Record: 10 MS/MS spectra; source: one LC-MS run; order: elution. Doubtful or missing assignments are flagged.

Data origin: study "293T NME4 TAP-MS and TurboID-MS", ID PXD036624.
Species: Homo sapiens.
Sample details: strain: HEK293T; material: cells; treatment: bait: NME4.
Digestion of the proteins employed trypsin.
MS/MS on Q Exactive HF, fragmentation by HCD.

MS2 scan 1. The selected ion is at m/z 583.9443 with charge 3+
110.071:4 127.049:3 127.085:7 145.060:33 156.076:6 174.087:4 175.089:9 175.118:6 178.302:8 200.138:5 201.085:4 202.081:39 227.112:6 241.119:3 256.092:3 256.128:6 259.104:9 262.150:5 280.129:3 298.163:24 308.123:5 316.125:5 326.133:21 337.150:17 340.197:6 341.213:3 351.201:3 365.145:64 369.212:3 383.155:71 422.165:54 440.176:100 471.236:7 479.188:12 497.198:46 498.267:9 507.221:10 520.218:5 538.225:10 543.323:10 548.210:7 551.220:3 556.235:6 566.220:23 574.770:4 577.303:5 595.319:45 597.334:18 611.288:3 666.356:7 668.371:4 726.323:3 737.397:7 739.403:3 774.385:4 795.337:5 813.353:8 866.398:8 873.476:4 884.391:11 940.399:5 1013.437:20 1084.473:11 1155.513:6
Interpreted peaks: no assignments
Call: unassigned

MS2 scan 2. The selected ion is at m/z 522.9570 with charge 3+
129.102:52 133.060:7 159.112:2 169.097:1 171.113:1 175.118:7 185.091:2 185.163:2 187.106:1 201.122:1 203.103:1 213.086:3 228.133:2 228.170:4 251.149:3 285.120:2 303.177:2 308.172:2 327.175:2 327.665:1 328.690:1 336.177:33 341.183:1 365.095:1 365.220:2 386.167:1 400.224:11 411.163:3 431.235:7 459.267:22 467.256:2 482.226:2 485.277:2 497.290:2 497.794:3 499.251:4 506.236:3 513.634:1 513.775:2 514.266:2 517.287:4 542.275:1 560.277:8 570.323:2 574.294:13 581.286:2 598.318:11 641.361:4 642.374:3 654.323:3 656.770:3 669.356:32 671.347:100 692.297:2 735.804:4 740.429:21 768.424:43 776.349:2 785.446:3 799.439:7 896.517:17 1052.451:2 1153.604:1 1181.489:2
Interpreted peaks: no assignments
Call: none found

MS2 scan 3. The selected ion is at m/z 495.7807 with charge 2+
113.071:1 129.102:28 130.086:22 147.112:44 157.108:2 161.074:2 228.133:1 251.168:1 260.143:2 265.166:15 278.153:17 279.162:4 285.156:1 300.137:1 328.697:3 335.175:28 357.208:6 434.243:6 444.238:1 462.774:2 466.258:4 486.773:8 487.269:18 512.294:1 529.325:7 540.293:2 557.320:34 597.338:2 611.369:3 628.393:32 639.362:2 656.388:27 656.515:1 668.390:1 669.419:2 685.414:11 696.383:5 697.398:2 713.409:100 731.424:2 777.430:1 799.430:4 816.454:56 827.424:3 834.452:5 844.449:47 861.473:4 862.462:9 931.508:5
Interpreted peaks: no assignments
Call: none found

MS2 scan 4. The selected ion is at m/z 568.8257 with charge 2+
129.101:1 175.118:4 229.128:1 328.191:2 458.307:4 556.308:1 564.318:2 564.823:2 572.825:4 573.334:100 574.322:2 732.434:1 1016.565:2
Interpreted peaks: no assignments
Call: not identified

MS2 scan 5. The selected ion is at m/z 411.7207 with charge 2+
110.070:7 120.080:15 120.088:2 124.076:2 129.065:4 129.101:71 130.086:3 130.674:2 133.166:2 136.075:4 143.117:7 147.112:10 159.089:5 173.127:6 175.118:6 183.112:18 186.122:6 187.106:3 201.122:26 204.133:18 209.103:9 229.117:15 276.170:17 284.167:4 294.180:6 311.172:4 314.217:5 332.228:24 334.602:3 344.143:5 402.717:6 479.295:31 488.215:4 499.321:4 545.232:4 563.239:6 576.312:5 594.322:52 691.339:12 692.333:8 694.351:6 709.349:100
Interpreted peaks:
y1 +K	147.112
y2 +G	204.133
y3 +K	332.228
y4 +F	479.295
y5 +D	594.322
y6 +D	709.349
b2 +LD	229.117
b3 +D	344.143
y1-H2O	129.101
y1-NH3	130.086
y2-H2O	186.122
y2-NH3	187.106
y3-H2O	314.217
y5-H2O	576.312
y6-H2O	691.339
a2	201.122
precursor-H2O++	402.717
FK internal	276.170
imm F	120.080
Call: LDDFKGK, probability 0.99

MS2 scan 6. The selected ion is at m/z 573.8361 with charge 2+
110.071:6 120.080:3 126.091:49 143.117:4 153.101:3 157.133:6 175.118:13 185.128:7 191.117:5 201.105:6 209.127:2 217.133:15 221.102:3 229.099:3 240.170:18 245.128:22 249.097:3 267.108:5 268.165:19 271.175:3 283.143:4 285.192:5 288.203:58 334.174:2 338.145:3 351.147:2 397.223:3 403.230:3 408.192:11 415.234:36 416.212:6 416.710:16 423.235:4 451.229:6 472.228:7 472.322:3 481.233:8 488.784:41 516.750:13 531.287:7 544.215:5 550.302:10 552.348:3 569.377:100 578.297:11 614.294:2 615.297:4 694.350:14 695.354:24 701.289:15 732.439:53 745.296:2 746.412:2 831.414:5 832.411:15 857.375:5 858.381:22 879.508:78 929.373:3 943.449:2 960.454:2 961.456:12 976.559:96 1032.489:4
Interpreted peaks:
y1 +R	175.118
y2 +I	288.203
y4 +AL	472.322
y5 +P	569.377
y5++	285.192
y6 +Y	732.439
y7 +F	879.508
y8 +P	976.559
y8++	488.784
b2 +(+42.01)-KP	268.165
b3 +F	415.234
b4 +Y	578.297
y2-NH3	271.175
y5-NH3	552.348
b3-H2O	397.223
a1	143.117
a2	240.170
a4	550.302
AL-CO internal	157.133
AL internal	185.128
PF-CO internal	217.133
PF internal	245.128
PFY internal	408.192
imm F	120.080
Call: (+42.01)-KPFYPALIR, probability 0.90

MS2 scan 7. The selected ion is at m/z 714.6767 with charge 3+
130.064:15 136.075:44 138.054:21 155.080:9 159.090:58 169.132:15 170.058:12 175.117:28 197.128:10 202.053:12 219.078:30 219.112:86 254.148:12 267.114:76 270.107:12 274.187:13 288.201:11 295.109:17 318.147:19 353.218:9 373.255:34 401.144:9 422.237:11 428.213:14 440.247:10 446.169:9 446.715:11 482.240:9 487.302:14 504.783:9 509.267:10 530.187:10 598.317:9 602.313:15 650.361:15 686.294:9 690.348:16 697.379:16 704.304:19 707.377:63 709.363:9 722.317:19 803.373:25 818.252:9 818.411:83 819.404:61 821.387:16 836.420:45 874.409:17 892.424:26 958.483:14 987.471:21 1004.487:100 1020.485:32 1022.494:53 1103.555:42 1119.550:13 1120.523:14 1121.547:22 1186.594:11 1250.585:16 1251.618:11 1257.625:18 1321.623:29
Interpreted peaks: no assignments
Call: no peptide assigned

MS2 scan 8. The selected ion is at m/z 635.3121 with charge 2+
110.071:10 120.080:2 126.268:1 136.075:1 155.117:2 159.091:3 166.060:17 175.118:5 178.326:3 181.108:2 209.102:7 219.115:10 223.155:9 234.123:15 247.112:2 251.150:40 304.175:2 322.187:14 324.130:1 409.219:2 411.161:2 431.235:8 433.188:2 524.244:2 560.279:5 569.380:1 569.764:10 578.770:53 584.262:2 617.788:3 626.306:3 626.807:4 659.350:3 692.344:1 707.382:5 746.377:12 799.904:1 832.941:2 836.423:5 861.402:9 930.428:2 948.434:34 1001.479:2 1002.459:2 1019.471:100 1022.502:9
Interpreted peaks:
y1 +R	175.118
y4 +GAQ	431.235
y5 +E	560.279
y6 +V	659.350
y7 +S	746.377
y8 +D	861.402
y9 +S	948.434
y10 +A	1019.471
y11++ +H	578.770
b2 +IH	251.150
b3 +A	322.187
b4 +S	409.219
b5 +D	524.244
y9-H2O	930.428
y11-H2O++	569.764
b3-H2O	304.175
a2	223.155
precursor-H2O++	626.306
HA-CO internal	181.108
HA internal	209.102
HASD internal	411.161
imm H	110.071
precursor-H2O++ isotope	626.807
Call: IHASDSVEGAQR, probability 0.99

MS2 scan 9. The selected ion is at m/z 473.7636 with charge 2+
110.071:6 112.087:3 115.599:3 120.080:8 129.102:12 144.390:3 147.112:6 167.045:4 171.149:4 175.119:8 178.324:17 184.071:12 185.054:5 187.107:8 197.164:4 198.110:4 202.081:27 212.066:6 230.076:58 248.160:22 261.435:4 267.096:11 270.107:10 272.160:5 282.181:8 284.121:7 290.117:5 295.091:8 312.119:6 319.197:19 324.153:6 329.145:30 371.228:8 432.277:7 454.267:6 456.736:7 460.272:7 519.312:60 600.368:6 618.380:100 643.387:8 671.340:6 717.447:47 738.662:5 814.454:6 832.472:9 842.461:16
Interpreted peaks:
y1 +K	147.112
y2 +T	248.160
y3 +A	319.197
y4 +L	432.277
y5 +S	519.312
y6 +V	618.380
y7 +V	717.447
y8 +D	832.472
b2 +ND	230.076
b3 +V	329.145
y1-H2O	129.102
y6-H2O	600.368
b2-H2O	212.066
b3-NH3	312.119
a2	202.081
VS internal	187.107
SLA internal	272.160
VSLA internal	371.228
Call: NDVVSLATK, probability 0.99

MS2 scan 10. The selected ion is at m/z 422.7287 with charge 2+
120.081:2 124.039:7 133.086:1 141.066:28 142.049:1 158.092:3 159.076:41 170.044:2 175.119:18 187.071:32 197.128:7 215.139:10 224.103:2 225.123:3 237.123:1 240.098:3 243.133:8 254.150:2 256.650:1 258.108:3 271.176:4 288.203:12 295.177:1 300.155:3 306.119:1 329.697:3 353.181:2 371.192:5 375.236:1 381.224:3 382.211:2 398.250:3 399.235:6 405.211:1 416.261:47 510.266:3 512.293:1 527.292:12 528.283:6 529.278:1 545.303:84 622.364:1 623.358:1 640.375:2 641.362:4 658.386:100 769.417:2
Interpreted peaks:
y1 +R	175.119
y2 +I	288.203
y4 +AG	416.261
y5 +E	545.303
y6 +L	658.386
y6++	329.697
b2 +(+42.01)-GS	187.071
b3 +L	300.155
y1-NH3	158.092
y2-NH3	271.176
y4-H2O	398.250
y4-NH3	399.235
y5-H2O	527.292
y6-H2O	640.375
y6-NH3	641.362
a2	159.076
LE-CO internal	215.139
LE-H2O internal	225.123
EAG-H2O internal	240.098
LE internal	243.133
EAG internal	258.108
LEAG internal	371.192
Call: (+42.01)-GSLEAGIR, probability 0.85